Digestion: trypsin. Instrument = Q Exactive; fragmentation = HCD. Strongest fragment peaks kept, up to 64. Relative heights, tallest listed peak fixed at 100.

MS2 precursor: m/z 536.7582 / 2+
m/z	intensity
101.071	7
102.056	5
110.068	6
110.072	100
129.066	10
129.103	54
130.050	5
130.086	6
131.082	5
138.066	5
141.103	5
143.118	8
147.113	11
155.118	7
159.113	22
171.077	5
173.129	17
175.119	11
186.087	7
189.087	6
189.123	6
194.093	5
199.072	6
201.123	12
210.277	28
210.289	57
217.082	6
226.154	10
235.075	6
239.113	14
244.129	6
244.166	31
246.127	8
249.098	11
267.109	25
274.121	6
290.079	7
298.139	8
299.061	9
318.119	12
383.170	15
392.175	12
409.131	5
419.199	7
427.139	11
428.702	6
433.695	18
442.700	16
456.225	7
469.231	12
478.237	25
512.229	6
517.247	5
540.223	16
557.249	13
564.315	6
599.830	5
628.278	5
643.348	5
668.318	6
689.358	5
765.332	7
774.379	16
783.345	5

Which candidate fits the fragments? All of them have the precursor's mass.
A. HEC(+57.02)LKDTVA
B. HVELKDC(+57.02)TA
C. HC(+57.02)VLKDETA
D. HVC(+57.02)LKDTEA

Answer: A (HEC(+57.02)LKDTVA). b and y ion matches: 8 for A, 0 for B, 0 for C and 0 for D.

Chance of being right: 0.98
Annotated peaks:
E immonium	102.056
H immonium	110.072
y2	189.123
a2	239.113
b2-H2O	249.098
b2	267.109
b6-H2O++	383.170
b6++	392.175
b3-H2O	409.131
b3	427.139
b7-H2O++	433.695
b7++	442.700
a4	512.229
internal-C(+57.02)LKD	517.247
b4	540.223
b5	668.318
b6-H2O	765.332
b6	783.345